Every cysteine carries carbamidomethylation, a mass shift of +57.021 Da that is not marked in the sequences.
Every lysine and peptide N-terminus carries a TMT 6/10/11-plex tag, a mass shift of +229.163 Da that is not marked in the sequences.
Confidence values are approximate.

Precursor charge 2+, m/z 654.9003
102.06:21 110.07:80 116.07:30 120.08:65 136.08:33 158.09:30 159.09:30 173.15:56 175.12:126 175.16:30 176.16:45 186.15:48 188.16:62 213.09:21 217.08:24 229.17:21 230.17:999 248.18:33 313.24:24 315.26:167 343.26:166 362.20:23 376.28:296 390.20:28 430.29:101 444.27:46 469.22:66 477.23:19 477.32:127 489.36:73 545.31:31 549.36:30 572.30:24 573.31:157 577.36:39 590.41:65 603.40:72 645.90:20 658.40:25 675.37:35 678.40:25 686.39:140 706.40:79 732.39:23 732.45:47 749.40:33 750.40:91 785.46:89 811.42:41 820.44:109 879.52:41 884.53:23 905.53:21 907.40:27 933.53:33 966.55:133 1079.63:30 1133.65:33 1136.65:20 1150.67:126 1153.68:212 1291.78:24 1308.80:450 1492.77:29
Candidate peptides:
#1 ISFENLK (99%)
Modified residues: only the fixed ones | Molecular formula: C55[13C]8H103N11[15N]2O16 | Intensity explained: 57% | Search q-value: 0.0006 | Protein's organism: Homo sapiens | Order taken from the database: none
Ion assignments:
y1 376.28
y2 489.36
y3 603.40
y4 732.45
y5 879.52
y6 966.55
b1 343.26
b2 430.29
b3 577.36
b4 706.40
b5 820.44
b6 933.53
a1 315.26
a3 549.36
a4 678.40
a6 905.53
precursor-H2O²⁺ 645.90
precursor 1308.80
immonium E 102.06
immonium F 120.08
intact tag 230.17

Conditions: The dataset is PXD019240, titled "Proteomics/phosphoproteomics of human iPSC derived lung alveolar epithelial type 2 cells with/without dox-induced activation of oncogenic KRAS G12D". Sample origin: Homo sapiens. The sample: strain: iPSC line with NKX2-1 GFP and SFTPC tdTomato reporters; material: iPSC-derived alveolar epithelial type 2 cells; genotype: doxycycline-inducible KRAS G12D in AAVS1; extract: whole proteome; tmt mix: doxycycline vs vehicle. For digestion, trypsin was used. For these measurements the instrument was Q Exactive HF-X. These are deconvoluted peaks, so an ion of higher charge, the precursor included, can appear at its 1+ m/z.